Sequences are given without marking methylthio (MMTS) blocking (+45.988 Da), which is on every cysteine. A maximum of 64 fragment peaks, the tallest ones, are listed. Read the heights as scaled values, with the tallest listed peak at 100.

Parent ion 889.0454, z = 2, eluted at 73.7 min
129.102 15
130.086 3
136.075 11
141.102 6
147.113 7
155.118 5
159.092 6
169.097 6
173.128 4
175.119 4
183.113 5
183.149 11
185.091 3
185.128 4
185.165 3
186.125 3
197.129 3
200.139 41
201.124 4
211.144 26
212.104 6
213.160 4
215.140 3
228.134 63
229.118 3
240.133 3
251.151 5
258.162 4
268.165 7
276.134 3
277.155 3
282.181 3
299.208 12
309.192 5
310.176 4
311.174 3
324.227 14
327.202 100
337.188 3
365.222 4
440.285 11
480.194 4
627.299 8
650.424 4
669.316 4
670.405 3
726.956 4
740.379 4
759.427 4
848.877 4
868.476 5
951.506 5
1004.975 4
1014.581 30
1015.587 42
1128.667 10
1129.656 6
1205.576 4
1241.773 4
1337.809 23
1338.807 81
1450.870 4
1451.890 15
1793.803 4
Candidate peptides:
- NLVLPLIPALTEDLKK, probability 90%
Formula: C83H145N19O23 | Monoisotopic mass: 1776.0761 Da | Intensity explained: 59% | Bond coverage: 6 of 15 | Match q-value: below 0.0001 | Stretches of unproven order: N1-L2, P5-L6, P8-K15
Identified fragments: 129.102 -> y1-H2O, 130.086 -> y1-NH3, 141.102 -> internal-PA-CO, 147.113 -> y1, 169.097 -> internal-PA, 183.149 -> internal-LP-CO, 185.128 -> internal-AL, 185.165 -> internal-LV-CO, 197.129 -> internal-LT-H2O, 200.139 -> a2, 201.124 -> internal-DL-CO, 211.144 -> internal-LP, 213.160 -> internal-LV, 215.140 -> internal-LT, 228.134 -> b2, 229.118 -> internal-DL, 282.181 -> internal-IPA, 299.208 -> a3, 309.192 -> b3-H2O, 310.176 -> b3-NH3, 324.227 -> internal-LPL, 327.202 -> b3, 440.285 -> b4, 627.299 -> internal-PALTED, 650.424 -> b6, 1014.581 -> y9, 1337.809 -> y12, 1450.870 -> y13

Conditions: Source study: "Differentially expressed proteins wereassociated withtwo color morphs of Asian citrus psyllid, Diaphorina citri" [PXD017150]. The biological source of the sample is Diaphorina citri. Digestion of the proteins employed trypsin. Instrument | Q Exactive.